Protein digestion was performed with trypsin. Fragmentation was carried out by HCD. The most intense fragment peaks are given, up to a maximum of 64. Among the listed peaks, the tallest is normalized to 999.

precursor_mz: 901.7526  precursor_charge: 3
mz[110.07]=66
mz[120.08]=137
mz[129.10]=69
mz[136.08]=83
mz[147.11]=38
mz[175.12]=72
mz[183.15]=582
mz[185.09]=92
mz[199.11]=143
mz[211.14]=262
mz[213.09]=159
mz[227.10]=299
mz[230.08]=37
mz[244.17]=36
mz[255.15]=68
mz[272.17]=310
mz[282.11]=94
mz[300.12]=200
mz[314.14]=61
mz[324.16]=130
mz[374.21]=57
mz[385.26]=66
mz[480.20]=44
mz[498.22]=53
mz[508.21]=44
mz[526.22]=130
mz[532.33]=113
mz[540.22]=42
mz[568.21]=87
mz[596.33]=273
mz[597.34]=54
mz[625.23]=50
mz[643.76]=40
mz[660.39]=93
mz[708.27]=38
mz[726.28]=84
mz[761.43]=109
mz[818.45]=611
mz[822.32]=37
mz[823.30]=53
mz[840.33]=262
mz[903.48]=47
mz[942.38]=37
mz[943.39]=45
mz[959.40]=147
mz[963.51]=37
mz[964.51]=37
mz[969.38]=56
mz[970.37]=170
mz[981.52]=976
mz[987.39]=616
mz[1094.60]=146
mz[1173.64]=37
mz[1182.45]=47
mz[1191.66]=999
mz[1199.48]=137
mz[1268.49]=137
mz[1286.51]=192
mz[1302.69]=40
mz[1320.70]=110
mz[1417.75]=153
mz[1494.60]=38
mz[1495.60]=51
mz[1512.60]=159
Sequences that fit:
- NDNSHGTNFPDSPEPIYGTQFLPR (prob. 0.99)
Chemical formula: C119H171N33O40
Calculated monoisotopic mass: 2702.2361 Da
Intensity explained: 95%
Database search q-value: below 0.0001
Fragment matches:
mz[110.07]=66 "Imm-H"
mz[120.08]=137 "Imm-F"
mz[129.10]=69 "unassigned"
mz[136.08]=83 "Imm-Y"
mz[147.11]=38 "unassigned"
mz[175.12]=72 "y1"
mz[183.15]=582 "PI-CO internal"
mz[185.09]=92 "SP internal"
mz[199.11]=143 "PE-CO internal"
mz[211.14]=262 "PI internal"
mz[213.09]=159 "PD internal"
mz[227.10]=299 "PE internal"
mz[230.08]=37 "b2"
mz[244.17]=36 "unassigned"
mz[255.15]=68 "y2-NH3"
mz[272.17]=310 "y2"
mz[282.11]=94 "PDS-H2O internal"
mz[300.12]=200 "PDS internal"
mz[314.14]=61 "SPE internal"
mz[324.16]=130 "PEP internal"
mz[374.21]=57 "PIY internal"
mz[385.26]=66 "y3"
mz[480.20]=44 "unassigned"
mz[498.22]=53 "unassigned"
mz[508.21]=44 "unassigned"
mz[526.22]=130 "PDSPE internal"
mz[532.33]=113 "y4"
mz[540.22]=42 "a5"
mz[568.21]=87 "b5"
mz[596.33]=273 "y10++"
mz[597.34]=54 "unassigned"
mz[625.23]=50 "b6"
mz[643.76]=40 "b12++"
mz[660.39]=93 "y5"
mz[708.27]=38 "b7-H2O"
mz[726.28]=84 "b7"
mz[761.43]=109 "y6"
mz[818.45]=611 "y7"
mz[822.32]=37 "b8-H2O"
mz[823.30]=53 "b8-NH3"
mz[840.33]=262 "b8"
mz[903.48]=47 "unassigned"
mz[942.38]=37 "unassigned"
mz[943.39]=45 "unassigned"
mz[959.40]=147 "a9"
mz[963.51]=37 "y8-H2O"
mz[964.51]=37 "y8-H2O 13C"
mz[969.38]=56 "b9-H2O"
mz[970.37]=170 "b9-NH3"
mz[981.52]=976 "y8"
mz[987.39]=616 "b9"
mz[1094.60]=146 "y9"
mz[1173.64]=37 "y10-H2O"
mz[1182.45]=47 "b11-NH3"
mz[1191.66]=999 "y10"
mz[1199.48]=137 "b11"
mz[1268.49]=137 "b12-H2O"
mz[1286.51]=192 "b12"
mz[1302.69]=40 "y11-H2O"
mz[1320.70]=110 "y11"
mz[1417.75]=153 "y12"
mz[1494.60]=38 "b14-H2O"
mz[1495.60]=51 "b14-H2O 13C"
mz[1512.60]=159 "b14"